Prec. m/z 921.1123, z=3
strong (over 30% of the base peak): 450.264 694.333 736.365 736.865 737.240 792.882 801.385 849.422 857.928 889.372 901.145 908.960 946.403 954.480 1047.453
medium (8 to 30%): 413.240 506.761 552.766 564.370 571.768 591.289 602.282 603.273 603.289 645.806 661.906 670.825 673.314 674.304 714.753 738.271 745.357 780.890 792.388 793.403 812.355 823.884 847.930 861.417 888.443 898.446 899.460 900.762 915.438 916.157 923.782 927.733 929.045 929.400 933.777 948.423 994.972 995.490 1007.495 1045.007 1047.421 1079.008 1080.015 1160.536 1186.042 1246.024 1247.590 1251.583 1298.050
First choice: LRPPVESYC[+57.0215]STPTLLTGDTAPEDNK
Probability correct: 90%
Mods: carbamidomethylation on C9 | Formula: C118H189N31O43S | Monoisotopic mass: 2760.3276 Da | Precursor error: -4.5 ppm | Bonds covered: 7 of 24 | Observed mass: 2760.315 Da
Fragment ions: y5 = 602.282 | y6 +A = 673.314 | y9 +GDT = 946.403 | y10 +T = 1047.453 | y11 +L = 1160.536 | y14++ +PTL = 736.365 | b11++ = 645.806 | b12++ +P = 694.333 | b19++ = 1045.007 | y11-H2O++ = 571.768 | b14-H2O++ = 792.388 | b14-NH3++ = 792.882 | b15-NH3++ = 849.422 | b16-H2O++ = 899.460 | precursor-NH3+++ = 915.438 | int(TPTL) = 413.240 | y14++ isotope = 736.865

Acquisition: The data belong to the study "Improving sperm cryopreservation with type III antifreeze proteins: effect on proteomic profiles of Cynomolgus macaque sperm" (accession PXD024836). Recorded for this sample: organism: Macaca fascicularis; material: sperm. The protease used was trypsin. MS instrument: timsTOF Pro.